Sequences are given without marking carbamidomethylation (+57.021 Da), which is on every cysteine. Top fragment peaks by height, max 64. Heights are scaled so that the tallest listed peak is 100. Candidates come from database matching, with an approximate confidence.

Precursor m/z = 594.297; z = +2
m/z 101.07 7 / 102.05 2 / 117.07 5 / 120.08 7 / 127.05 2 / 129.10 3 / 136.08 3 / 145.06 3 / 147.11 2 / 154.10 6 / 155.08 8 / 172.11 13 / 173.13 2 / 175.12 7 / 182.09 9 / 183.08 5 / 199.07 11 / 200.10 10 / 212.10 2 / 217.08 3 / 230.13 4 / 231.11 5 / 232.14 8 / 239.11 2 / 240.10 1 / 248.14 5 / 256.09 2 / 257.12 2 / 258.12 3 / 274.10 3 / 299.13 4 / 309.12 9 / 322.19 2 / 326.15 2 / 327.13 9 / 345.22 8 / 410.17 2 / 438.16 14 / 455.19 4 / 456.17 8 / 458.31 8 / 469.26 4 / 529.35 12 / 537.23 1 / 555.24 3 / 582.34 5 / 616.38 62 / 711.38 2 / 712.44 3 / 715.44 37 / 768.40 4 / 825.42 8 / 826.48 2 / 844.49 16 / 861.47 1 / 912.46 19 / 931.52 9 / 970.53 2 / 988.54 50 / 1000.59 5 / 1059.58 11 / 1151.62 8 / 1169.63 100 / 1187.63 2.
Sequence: QFSGGELFFR - very likely
Calculated monoisotopic mass: 1186.5771 Da
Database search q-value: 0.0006
Order not shown by the fragments: Q1-F2
Interpreted peaks: 101.07 a1, 102.05 imm(E), 120.08 imm(F), 175.12 y1, 248.14 a2, 258.12 b2-H2O, 322.19 y2, 469.26 y3, 582.34 y4, 711.38 y5, 768.40 y6, 825.42 y7, 912.46 y8

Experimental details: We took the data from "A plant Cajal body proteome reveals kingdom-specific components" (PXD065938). The biological source of the sample is Nicotiana benthamiana. Digestion protease: trypsin. The peak lists were processed by MaxQuant, which moves fragments of known charge to their 1+ m/z.